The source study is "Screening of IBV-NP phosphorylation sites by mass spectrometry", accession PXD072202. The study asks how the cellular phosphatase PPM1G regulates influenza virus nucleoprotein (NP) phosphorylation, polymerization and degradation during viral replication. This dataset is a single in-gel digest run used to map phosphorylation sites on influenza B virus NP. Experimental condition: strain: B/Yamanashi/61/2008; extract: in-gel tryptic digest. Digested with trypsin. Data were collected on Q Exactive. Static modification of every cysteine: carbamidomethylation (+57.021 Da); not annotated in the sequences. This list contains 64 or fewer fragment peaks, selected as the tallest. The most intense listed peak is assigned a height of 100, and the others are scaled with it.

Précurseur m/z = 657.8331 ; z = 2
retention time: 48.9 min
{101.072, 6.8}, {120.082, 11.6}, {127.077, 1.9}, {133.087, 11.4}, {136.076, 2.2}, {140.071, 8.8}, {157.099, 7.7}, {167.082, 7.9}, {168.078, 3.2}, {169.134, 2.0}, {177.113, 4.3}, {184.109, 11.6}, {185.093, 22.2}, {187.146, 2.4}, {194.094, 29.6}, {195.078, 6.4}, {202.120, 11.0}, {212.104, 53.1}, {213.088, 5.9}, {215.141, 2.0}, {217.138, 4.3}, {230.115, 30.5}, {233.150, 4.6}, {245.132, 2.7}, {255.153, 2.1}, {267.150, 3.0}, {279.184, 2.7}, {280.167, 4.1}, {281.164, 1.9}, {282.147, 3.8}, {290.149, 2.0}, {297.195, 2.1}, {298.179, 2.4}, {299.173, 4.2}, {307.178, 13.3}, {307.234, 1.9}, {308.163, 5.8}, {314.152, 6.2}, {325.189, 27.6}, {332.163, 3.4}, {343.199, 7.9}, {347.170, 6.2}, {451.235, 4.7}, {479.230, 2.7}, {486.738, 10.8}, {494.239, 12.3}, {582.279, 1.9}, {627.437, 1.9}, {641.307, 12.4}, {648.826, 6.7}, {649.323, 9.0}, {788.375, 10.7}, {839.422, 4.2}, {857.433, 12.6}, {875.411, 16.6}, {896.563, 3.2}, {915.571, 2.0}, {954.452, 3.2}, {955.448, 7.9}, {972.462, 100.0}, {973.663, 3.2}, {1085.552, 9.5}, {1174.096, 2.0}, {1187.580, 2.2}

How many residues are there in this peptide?
11 amino acid residues.

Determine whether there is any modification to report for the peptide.
No, there is none to report.

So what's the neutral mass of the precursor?
In daltons, 1313.652, from (m/z − 1.00728) × 2.

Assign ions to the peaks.
mz,ion
290.149,y2 +RD
347.170,y3 +G
494.239,y4 +F
641.307,y5 +F
788.375,y6 +F
875.411,y7 +S
972.462,y8 +P
486.738,y8^2
1085.552,y9 +I
230.115,b2 +QT
343.199,b3 +I
954.452,y8-H2O
955.448,y8-NH3
212.104,b2-H2O
213.088,b2-NH3
325.189,b3-H2O
101.072,a1
202.120,a2
648.826,prec-H2O^2
649.323,prec-NH3^2
157.099,PS-CO internal
167.082,PS-H2O internal
185.093,PS internal
187.146,TI-CO internal
215.141,TI internal
280.167,IPS-H2O internal
298.179,IPS internal
314.152,PSF-H2O internal
332.163,PSF internal
479.230,PSFF internal
120.082,immonium F

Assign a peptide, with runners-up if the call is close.
1. QTIPSFFFGRD (high, 99%)